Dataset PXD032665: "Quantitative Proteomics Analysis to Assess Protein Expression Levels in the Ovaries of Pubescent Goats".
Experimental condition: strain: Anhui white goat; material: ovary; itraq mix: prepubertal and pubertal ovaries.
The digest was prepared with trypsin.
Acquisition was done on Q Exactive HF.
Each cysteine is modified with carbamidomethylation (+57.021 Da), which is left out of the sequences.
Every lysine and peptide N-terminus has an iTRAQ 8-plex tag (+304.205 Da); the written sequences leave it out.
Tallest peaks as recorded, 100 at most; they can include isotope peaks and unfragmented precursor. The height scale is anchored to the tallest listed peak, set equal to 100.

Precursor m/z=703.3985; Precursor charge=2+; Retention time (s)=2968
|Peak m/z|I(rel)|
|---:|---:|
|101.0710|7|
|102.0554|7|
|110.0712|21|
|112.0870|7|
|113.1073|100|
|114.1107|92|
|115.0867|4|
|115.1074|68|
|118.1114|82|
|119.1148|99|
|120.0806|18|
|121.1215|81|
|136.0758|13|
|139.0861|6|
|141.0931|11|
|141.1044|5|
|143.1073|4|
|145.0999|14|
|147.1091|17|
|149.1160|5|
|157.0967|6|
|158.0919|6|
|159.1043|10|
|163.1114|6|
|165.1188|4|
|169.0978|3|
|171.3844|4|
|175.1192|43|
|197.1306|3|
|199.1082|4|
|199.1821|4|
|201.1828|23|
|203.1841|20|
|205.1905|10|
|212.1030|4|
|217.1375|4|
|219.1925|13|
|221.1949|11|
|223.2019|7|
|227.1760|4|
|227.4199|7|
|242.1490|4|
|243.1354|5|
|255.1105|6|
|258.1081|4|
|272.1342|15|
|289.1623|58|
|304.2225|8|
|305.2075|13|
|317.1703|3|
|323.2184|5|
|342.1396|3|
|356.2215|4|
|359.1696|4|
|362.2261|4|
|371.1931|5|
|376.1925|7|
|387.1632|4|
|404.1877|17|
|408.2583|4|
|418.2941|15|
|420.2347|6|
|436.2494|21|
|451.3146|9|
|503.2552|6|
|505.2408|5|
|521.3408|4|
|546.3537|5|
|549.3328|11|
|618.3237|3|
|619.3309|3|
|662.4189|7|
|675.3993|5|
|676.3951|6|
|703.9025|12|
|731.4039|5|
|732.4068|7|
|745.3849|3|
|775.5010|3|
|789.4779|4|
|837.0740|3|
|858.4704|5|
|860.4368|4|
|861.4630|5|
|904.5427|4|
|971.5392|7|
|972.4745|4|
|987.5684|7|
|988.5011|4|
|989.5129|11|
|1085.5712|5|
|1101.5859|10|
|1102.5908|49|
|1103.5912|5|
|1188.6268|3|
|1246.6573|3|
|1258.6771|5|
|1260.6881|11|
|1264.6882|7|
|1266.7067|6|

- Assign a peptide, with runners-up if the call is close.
  LQELLESNR
Match confidence: confident

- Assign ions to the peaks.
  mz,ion
101.0710,Q immonium
102.0554,E immonium
112.0870,R-17 immonium
113.1073,reporter
114.1107,reporter
115.1074,reporter
118.1114,reporter
119.1148,reporter
121.1215,reporter
158.0919,y1-17
175.1192,y1
272.1342,y2-17
289.1623,y2
359.1696,y3-17
371.1931,internal QEL
376.1925,y3
418.2941,b1
505.2408,y4
546.3537,b2
618.3237,y5
675.3993,b3
731.4039,y6
860.4368,y7
988.5011,y8

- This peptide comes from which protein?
  Bublin coiled coil protein (BBLN, A0A452EA53), residues 56 to 64.